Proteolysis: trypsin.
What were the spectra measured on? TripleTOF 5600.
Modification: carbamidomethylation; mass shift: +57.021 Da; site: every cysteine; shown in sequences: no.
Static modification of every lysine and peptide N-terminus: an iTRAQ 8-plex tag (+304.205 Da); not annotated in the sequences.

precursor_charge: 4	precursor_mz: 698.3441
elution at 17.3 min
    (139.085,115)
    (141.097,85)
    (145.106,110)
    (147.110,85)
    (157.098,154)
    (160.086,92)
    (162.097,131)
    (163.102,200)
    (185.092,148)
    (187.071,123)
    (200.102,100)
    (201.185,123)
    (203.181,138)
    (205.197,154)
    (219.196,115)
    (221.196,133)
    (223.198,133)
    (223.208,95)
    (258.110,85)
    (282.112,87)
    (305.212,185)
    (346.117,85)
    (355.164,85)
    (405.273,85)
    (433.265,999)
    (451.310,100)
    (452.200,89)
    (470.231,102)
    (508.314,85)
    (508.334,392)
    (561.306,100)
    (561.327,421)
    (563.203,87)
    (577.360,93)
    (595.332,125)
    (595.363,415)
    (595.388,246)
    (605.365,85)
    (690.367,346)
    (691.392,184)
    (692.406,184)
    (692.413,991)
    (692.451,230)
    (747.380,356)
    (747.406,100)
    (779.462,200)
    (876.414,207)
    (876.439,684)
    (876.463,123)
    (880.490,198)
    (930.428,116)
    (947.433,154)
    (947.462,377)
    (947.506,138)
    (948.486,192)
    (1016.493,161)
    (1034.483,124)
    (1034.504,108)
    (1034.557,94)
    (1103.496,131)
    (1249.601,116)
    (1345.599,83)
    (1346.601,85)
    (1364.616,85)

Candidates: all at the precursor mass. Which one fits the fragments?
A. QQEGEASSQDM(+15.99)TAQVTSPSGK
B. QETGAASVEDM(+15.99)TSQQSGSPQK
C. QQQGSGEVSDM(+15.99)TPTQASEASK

A
Matching the b and y ions to the spectrum gives 15 for A, 2 for B and 3 for C.

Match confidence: 0.99
Assignments:
* 157.10 = int SP-CO
* 185.09 = int SP
* 187.07 = int EG
* 200.10 = int AQ
* 305.21 = cleaved tag
* 405.27 = a1
* 433.27 = b1
* 451.31 = y1
* 508.33 = y2
* 561.33 = b2
* 577.36 = y3-H2O
* 595.36 = y3
* 690.37 = b3
* 692.41 = y4
* 747.41 = b4
* 779.46 = y5
* 876.44 = b5
* 880.49 = y6
* 930.43 = b6-NH3
* 947.46 = b6
* 1016.49 = b7-H2O
* 1034.50 = b7
* 1249.60 = b9
* 1346.60 = b10-H2O
* 1364.62 = b10